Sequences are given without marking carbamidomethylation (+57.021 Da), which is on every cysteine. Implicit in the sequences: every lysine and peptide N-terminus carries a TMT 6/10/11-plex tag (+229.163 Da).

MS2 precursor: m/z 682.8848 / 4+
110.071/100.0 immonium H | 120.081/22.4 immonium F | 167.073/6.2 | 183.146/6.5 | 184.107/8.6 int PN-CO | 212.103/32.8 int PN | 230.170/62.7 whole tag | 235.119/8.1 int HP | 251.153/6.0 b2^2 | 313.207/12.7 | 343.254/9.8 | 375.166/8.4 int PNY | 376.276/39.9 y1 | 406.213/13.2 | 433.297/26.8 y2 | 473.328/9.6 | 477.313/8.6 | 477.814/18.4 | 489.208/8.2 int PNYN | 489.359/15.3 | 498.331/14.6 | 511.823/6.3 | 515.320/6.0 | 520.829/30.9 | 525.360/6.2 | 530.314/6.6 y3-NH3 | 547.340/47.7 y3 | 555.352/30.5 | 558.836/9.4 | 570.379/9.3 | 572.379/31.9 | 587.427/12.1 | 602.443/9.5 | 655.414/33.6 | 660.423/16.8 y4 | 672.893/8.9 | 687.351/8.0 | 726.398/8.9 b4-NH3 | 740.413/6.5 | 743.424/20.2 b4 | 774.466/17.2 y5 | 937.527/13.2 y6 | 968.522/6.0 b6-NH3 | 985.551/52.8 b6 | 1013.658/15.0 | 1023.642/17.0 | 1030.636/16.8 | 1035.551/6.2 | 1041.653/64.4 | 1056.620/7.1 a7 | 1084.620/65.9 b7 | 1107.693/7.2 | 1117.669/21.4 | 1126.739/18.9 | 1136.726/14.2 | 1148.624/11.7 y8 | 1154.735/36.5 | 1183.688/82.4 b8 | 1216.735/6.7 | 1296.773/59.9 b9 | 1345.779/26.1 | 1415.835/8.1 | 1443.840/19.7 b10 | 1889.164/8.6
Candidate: RDLEIEVVLFHPNYNINGK - 99%
Mods: only the fixed ones | Calculated mass: 2727.5114 Da | Share of listed intensity explained: 56% | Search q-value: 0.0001 | From protein: Complement factor B (CFB, P00751) | Residues: 546-564 | Taxon: Homo sapiens

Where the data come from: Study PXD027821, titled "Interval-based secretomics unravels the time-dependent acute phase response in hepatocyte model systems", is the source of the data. Species sampled: Homo sapiens. Recorded for this sample: material: secretome (cell culture supernatant). The digest was prepared with trypsin. The measurements were made on Q Exactive.